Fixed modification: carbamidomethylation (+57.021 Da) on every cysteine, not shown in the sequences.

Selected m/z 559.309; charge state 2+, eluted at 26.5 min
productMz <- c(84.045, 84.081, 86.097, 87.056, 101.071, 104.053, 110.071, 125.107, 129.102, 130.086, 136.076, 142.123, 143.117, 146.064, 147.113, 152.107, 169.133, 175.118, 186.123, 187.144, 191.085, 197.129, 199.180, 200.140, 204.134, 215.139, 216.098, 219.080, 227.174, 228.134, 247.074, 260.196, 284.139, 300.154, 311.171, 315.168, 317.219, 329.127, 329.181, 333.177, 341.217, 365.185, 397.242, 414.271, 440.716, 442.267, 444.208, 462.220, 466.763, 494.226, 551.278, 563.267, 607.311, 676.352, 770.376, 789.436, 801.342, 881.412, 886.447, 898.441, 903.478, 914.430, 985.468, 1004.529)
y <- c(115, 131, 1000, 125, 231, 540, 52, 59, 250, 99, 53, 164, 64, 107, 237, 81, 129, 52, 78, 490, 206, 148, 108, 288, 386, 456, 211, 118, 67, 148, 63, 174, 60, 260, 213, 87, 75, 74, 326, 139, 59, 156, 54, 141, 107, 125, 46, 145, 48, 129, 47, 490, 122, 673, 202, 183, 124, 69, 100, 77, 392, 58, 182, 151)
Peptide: LTNIITEEGK
Estimated confidence: 99%
PTMs: none; Calculated monoisotopic mass: 1116.6027 Da; Explained intensity: 66%; Source protein: non-specific serine/threonine protein kinase (PSYICH_LOCUS4557, A0A9P0CR31); Protein positions: 755-764; Organism: Psylliodes chrysocephalus; Observed mass: 1116.603 Da; Order not fixed by the main ion series: none
Fragment matches:
84.05  E-H2O immonium
84.08  K-NH3 immonium
86.10  L/I immonium
87.06  N immonium
129.10  y1-H2O
130.09  y1-NH3
147.11  y1
186.12  y2-H2O
187.14  a2
197.13  b2-H2O
199.18  II-CO internal
200.14  NI-CO internal
204.13  y2
215.14  b2
216.10  TN internal
227.17  II internal
228.13  NI internal
311.17  b3-H2O
315.17  y3-H2O
329.18  b3
333.18  y3
341.22  NII internal
414.27  a4
442.27  b4
444.21  y4-H2O
462.22  y4
563.27  y5
676.35  y6
789.44  y7
886.45  y8-NH3
903.48  y8
1004.53  y9

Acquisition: Source organism: Psylliodes chrysocephalus. Whole bodies of four females pooled, urea/thiourea extraction, chloroform/methanol precipitation, trypsin digestion in RapiGest, C18 StageTip cleanup; nano-LC reversed phase on Q Exactive HF, data-dependent top-10 HCD, label-free quantification in MaxQuant. Conditions of this sample: material: whole body, adult females (pool of 4). The proteins were cleaved with trypsin. Frag. method: HCD.